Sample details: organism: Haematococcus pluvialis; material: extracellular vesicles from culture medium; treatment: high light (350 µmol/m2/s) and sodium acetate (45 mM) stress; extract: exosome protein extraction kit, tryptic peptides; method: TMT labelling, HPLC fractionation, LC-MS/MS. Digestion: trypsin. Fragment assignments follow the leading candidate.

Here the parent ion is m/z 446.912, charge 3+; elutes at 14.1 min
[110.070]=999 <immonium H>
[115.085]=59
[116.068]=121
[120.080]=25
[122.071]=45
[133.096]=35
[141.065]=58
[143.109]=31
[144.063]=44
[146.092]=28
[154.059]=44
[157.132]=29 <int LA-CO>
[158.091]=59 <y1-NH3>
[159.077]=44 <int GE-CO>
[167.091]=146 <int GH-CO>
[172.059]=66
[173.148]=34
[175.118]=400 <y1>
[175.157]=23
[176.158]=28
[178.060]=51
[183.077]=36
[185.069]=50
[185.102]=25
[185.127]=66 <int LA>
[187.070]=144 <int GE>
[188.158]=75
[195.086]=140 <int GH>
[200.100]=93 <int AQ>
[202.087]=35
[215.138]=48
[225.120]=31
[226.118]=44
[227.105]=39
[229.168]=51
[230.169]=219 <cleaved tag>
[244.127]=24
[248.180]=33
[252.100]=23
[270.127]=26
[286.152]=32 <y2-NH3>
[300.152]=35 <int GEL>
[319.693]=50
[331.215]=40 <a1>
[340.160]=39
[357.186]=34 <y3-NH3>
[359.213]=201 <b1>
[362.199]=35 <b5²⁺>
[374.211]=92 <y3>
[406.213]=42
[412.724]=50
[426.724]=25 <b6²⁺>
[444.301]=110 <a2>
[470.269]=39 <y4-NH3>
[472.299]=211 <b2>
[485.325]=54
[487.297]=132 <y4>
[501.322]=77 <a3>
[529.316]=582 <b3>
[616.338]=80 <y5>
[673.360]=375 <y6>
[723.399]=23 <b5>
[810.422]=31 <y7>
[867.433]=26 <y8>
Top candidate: [TMT6plex]-ELGHGELAQR (99%)
Mods: a TMT 6/10/11-plex tag on the N-terminus; Calculated monoisotopic mass: 1337.7255 Da; Share of listed intensity explained: 76%; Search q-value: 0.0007; Measured neutral mass: 1337.714 Da